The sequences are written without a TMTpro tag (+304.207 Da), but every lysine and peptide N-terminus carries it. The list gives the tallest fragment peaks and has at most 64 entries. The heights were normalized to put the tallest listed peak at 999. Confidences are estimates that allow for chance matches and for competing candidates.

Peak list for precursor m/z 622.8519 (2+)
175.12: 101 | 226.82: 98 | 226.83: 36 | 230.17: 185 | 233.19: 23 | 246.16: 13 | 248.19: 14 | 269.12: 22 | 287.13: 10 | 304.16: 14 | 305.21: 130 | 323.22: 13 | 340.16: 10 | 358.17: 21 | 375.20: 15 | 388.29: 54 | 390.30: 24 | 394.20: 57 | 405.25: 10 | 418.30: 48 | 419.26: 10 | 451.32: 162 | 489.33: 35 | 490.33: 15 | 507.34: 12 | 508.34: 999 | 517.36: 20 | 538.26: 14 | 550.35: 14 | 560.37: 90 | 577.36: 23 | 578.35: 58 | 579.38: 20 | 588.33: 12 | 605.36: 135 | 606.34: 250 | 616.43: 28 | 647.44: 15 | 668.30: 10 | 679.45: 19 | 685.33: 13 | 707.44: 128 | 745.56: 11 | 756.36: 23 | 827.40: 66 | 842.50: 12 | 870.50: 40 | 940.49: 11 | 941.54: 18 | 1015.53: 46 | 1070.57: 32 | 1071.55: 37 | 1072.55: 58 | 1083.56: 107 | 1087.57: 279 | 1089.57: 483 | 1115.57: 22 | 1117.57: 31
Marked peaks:
175.12	y1 +R
304.16	y2 +E
375.20	y3 +A
538.26	y4 +Y
685.33	y5 +F
756.36	y6 +A
827.40	y7 +A
418.30	b1 +L
489.33	b2 +A
560.37	b3 +A
707.44	b4 +F
870.50	b5 +Y
941.54	b6 +A
1070.57	b7 +E
287.13	y2-NH3
358.17	y3-NH3
668.30	y5-NH3
390.30	a1
679.45	a4
842.50	a5
305.21	whole tag
Top hit: LAAFYAER (99%)
Mods: only the fixed ones
Calculated mass: 1243.6886 Da
Mass error: +0.5 ppm
Intensity explained: 20%
Bond coverage: 7 of 7
Measured neutral mass: 1243.689 Da

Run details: Enzyme used for proteolysis: trypsin. Instrument used: Orbitrap Fusion Lumos.